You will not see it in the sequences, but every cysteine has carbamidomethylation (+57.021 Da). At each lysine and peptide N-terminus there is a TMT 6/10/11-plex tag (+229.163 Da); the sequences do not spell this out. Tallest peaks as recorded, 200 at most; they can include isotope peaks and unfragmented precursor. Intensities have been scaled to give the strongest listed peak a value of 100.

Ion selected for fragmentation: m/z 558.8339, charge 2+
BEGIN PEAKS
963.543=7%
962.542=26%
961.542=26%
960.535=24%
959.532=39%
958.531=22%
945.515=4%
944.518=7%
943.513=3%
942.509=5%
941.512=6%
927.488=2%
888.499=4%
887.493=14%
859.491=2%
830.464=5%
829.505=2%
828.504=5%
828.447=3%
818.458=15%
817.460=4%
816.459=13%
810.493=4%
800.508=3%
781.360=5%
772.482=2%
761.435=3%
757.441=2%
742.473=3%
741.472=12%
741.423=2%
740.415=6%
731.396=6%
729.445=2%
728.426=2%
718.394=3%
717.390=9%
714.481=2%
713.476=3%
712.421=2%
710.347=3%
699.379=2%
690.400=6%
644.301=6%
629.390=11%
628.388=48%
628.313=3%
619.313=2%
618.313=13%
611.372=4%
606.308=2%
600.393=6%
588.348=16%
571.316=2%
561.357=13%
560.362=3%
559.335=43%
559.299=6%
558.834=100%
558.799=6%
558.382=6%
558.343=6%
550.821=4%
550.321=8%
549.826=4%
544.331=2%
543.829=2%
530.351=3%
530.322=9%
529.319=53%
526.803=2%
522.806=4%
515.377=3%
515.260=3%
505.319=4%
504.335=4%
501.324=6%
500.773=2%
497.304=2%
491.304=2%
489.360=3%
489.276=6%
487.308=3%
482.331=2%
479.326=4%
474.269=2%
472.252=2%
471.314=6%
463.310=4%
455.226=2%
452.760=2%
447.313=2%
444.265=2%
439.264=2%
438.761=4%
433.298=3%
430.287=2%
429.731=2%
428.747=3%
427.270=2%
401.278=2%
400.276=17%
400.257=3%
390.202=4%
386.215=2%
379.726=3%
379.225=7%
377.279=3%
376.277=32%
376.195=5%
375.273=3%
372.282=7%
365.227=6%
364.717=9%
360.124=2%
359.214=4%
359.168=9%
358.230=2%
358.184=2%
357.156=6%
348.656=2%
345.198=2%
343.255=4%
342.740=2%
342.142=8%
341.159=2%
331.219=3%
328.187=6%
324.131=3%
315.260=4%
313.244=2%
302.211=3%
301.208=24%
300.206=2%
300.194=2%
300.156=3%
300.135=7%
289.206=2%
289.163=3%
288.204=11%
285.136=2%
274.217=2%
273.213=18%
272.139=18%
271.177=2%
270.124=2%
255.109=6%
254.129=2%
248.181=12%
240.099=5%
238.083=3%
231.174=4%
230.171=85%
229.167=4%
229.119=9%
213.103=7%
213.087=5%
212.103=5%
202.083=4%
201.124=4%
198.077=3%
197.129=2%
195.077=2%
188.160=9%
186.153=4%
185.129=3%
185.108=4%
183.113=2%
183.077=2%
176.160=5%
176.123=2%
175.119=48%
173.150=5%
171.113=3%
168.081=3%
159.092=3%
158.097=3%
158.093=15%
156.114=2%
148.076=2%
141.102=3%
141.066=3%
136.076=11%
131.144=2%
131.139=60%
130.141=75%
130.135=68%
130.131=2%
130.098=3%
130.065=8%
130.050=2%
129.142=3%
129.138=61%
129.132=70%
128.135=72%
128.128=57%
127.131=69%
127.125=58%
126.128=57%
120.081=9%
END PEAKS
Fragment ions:
y1 +R: 175.119
y2 +N: 289.163
y3 +S: 376.195
y4 +I: 489.276
y5 +V: 588.348
y6 +E: 717.390
y7 +V: 816.459
b1 +A: 301.208
b2 +V: 400.276
b3 +E: 529.319
b4 +V: 628.388
b5 +I: 741.472
b6 +S: 828.504
y1-NH3: 158.093
y2-NH3: 272.139
y3-H2O: 358.184
y3-NH3: 359.168
y4-NH3: 472.252
y5-NH3: 571.316
y6-H2O: 699.379
b6-H2O: 810.493
a1: 273.213
a2: 372.282
a3: 501.324
a4: 600.393
a5: 713.476
a6: 800.508
p-H2O++: 549.826
p-NH3++: 550.321
p++: 558.834
internal VIS: 300.194
internal VEV: 328.187
intact tag: 230.171
reporter: 126.128
reporter: 127.125
reporter: 127.131
reporter: 128.128
reporter: 128.135
reporter: 129.132
reporter: 129.138
reporter: 129.142
reporter: 130.131
reporter: 130.135
reporter: 130.141
reporter: 131.139
reporter: 131.144
y1 M+1: 176.123
intact tag M+1: 231.174
a1 M+1: 274.217
b1 M+1: 302.211
b2 M+1: 401.278
b3 M+1: 530.322
p-NH3++ M+1: 550.821
p++ M+1: 559.335
b4 M+1: 629.390
a5 M+1: 714.481
y6 M+1: 718.394
b5 M+1: 742.473
y7 M+1: 817.460
b6 M+1: 829.505
Peptide: AVEVISNR [99%]
Modifications: only the fixed ones
Theoretical neutral mass: 1115.6502 Da
Precursor mass error: +2.8 ppm
From protein: Ribosomal L1 domain-containing protein 1 (Rsl1d1, Q8BVY0)
Species: Mus musculus
Residues whose order the peaks leave open: none

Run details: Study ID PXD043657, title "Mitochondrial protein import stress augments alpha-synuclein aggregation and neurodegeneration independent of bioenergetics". Sample origin: Mus musculus. Experimental condition: material: spinal cord, Triton X-100 insoluble fraction; extract: 0.5% Triton X-100 insoluble fraction. Digested with trypsin. Which instrument? Orbitrap Fusion Lumos.